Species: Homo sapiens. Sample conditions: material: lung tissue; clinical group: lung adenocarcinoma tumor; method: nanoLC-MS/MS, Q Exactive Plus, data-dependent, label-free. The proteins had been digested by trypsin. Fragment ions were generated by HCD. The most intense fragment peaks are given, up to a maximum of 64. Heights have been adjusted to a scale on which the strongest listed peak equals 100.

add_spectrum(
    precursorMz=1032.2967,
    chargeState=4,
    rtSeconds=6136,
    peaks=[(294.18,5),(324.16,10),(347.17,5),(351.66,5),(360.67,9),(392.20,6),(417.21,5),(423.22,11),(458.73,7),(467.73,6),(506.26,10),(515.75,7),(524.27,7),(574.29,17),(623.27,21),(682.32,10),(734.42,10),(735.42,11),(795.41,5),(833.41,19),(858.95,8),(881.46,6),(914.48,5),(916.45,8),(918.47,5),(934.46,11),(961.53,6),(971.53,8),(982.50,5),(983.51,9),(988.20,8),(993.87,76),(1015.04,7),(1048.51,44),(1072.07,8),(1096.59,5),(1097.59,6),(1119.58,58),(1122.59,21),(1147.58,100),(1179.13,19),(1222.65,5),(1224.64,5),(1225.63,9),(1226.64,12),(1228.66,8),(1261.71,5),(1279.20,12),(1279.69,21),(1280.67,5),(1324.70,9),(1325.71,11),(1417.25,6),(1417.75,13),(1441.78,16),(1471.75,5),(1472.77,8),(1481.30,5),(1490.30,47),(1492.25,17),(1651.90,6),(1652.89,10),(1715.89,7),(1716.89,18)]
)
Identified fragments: int(VPP) at 294.18, int(PPE) at 324.16, b6-H2O++ at 351.66, b6++ at 360.67, b7++ at 417.21, int(VPPE) at 423.22, b8-H2O++ at 458.73, b8++ at 467.73, b9-H2O++ at 515.75, int(PPEVT) at 524.27, b10++ at 574.29, y5 at 682.32, y6 at 795.41, b7 at 833.41, y15-NH3++ at 914.48, b8-H2O at 916.45, b8 at 934.46, y16++ at 971.53, y26+++ at 993.87, y17++ at 1015.04, b9 at 1048.51, y18++ at 1072.07, a10 at 1119.58, y19++ at 1122.59, b10 at 1147.58, y20++ at 1179.13, y21++ at 1228.66, y22++ at 1279.20, y22++ 13C at 1279.69, y25++ at 1441.78, y26-H2O++ at 1481.30, y26++ at 1490.30
ID: RSN(+0.98)YTPITNVPPEVTVLTNSPVELREPNVLIC(+57.02)FIDK
Est. probability: 90%
Mods: deamidation on N3 and carbamidomethylation on C32; Monoisotopic mass: 4125.1456 Da; Share of listed intensity explained: 69%; Residues the ladder does not order: R1-P6, P12-V14, P21-L30, C32-K36